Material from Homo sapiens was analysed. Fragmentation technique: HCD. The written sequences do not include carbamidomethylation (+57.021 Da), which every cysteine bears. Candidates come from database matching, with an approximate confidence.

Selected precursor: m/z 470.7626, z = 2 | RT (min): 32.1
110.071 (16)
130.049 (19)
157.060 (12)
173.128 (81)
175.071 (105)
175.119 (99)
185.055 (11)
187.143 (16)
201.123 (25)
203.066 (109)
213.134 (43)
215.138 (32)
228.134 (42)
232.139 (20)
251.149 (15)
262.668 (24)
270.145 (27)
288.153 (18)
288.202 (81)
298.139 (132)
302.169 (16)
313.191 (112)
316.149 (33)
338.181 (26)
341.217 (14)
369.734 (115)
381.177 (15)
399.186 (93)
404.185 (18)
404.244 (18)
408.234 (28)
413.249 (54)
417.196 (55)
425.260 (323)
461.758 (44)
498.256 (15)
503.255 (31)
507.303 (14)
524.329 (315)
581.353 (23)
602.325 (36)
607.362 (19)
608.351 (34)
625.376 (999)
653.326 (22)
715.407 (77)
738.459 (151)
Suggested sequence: DSITVHIR
Confidence in the match: 99%
Modifications: none | Molecular formula: C40H69N13O13 | Monoisotopic mass: 939.5138 Da | Mass error: -3.3 ppm | Protein: Transcription factor E2F6 (E2F6, O75461)
Ions assigned:
m/z 110.071: imm(H)
m/z 173.128: internal-SI-CO
m/z 175.071: a2+
m/z 175.119: y1+
m/z 185.055: b2-H2O+
m/z 187.143: internal-IT-CO
m/z 201.123: internal-SI
m/z 203.066: b2+
m/z 215.138: internal-IT
m/z 251.149: internal-HI
m/z 262.668: y4++
m/z 288.153: a3+
m/z 288.202: y2+
m/z 298.139: b3-H2O+
m/z 302.169: internal-SIT
m/z 313.191: y5++
m/z 316.149: b3+
m/z 338.181: internal-TVH
m/z 369.734: y6++
m/z 399.186: b4-H2O+
m/z 404.244: y7-H2O++
m/z 408.234: y3-NH3+
m/z 413.249: y7++
m/z 417.196: b4+
m/z 425.260: y3+
m/z 461.758: parent-H2O++
m/z 498.256: b5-H2O+
m/z 507.303: y4-NH3+
m/z 524.329: y4+
m/z 607.362: y5-H2O+
m/z 608.351: y5-NH3+
m/z 625.376: y5+
m/z 653.326: b6+
m/z 738.459: y6+